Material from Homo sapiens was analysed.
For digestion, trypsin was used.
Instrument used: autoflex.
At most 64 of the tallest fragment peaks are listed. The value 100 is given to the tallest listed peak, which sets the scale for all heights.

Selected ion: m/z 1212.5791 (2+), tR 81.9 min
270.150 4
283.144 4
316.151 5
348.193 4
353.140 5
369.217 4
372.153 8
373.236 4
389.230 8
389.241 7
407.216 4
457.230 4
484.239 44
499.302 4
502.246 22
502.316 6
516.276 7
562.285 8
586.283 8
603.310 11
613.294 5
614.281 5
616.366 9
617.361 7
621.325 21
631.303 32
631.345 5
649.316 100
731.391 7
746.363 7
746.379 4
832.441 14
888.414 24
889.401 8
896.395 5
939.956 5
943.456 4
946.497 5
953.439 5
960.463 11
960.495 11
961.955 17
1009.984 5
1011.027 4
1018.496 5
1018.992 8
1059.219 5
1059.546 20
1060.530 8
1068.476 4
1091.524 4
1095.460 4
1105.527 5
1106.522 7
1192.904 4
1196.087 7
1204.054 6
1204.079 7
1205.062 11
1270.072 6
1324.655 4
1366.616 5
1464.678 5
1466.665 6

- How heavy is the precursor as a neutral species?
  Neutral mass = 2 × (m/z − 1.00728) = 2423.144 Da.

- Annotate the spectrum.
    348.193 SLF internal
  389.241 y3+
  484.239 b5-H2O+
  502.246 b5+
  502.316 y4+
  616.366 y5+
  621.325 a6+
  631.303 b6-H2O+
  649.316 b6+
  731.391 y6+
  746.379 b7+
  832.441 y7+
  888.414 y15++
  943.456 y8-NH3+
  953.439 y16-NH3++
  960.463 b9+
  960.495 y8+
  961.955 y16++
  1009.984 y17-NH3++
  1018.496 y17++
  1018.992 y17++ 13C
  1059.546 b10+
  1091.524 y9+
  1105.527 y19++
  1204.054 parent-NH3++
  1464.678 b13+

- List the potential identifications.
  DVSSLFPDVVNC[Carbamidomethyl]MQTDNLELK
Estimated confidence: confident
Also possible: none in contention